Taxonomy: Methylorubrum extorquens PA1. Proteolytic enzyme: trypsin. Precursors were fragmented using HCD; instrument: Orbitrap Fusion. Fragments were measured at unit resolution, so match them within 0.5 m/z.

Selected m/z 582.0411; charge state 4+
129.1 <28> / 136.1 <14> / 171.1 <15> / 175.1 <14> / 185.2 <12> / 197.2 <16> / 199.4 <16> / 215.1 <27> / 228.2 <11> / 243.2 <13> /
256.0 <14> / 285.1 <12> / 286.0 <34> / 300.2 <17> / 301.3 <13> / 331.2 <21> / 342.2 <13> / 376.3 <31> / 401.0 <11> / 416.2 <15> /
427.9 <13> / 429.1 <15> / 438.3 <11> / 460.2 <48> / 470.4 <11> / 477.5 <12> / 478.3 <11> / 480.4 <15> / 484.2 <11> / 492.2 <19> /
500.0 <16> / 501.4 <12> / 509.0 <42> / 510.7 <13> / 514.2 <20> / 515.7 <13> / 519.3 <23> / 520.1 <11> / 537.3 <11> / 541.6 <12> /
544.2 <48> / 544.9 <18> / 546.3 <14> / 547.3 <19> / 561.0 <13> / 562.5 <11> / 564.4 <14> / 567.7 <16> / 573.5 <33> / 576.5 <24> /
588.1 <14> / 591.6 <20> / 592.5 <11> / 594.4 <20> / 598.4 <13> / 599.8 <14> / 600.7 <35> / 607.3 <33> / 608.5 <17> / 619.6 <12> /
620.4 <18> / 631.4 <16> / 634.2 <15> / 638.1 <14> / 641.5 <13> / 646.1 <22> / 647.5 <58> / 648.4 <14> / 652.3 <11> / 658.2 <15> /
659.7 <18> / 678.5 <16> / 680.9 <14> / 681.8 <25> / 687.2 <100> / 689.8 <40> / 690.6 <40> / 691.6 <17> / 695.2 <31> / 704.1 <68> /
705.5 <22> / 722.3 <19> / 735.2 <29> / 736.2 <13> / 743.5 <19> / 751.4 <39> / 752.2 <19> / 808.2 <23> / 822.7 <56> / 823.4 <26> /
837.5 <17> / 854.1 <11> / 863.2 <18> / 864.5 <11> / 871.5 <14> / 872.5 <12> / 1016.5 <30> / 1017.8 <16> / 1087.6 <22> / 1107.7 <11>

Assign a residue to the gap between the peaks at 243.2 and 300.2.
The step is 57.0; glycine (G) has residue mass 57.0 and matches it.

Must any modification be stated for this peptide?
No reportable modification.

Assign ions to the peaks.
175.1 (y1+), 519.3 (y5+), 634.2 (y6+), 735.2 (y7+), 1016.5 (y10+), 509.0 (y10++), 1087.6 (y11+), 544.2 (y11++), 600.7 (y12++), 658.2 (y13++), 687.2 (y14++), 743.5 (y15++), 871.5 (y18++), 695.2 (y22+++), 243.2 (b2+), 300.2 (b3+), 477.5 (b10++), 751.4 (b8-H2O+), 215.1 (a2+ or y2-NH3+), 736.2 (y7+ 13C), 752.2 (b8-H2O+ 13C)

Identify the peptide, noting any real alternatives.
ELGGKVQGAIGDLAGSHTDSAEGR - 0.99

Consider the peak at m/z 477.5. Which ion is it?
Assignment for m/z 477.5: b10++, i.e. the first 10 residues (ELGGKVQGAI), charge 2+.